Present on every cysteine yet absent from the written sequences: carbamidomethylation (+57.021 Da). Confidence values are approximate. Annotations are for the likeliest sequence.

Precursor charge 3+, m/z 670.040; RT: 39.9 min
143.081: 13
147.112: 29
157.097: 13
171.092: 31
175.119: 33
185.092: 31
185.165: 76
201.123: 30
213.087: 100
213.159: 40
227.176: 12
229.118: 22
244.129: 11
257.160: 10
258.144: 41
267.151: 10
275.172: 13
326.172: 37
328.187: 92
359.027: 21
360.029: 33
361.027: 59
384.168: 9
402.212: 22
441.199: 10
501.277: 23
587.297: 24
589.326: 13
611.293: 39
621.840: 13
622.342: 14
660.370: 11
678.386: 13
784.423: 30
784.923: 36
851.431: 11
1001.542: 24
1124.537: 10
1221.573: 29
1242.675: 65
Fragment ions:
147.112 → y1+ +K
275.172 → y2+ +Q
589.326 → y5+ +QSV
660.370 → y6+ +A
1242.675 → y11+
621.840 → y11++
678.386 → y12++ +L
784.423 → y14++ +PD
213.159 → b2+ +VL
328.187 → b3+ +D
257.160 → y2-H2O+
258.144 → y2-NH3+
185.165 → a2+
326.172 → int(DLP)
441.199 → int(DLPD)
622.342 → y11++ isotope
784.923 → y14++ isotope
Rank 1: VLDLPDLPEDKLAQSVQK - very strong
Mods: none
Molecular formula: C89H150N22O30
Share of listed intensity explained: 47%
Cleavages seen: 9 of 17
Protein's organism: Homo sapiens
Neutral mass: 2007.098 Da

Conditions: The analysed material came from Homo sapiens. Sample details: material: lung tissue; clinical group: adjacent non-tumor lung; method: label-free LC-MS/MS, Q Exactive, basic reversed-phase fractionation; fraction: bRPLC fraction 08. These are HCD spectra.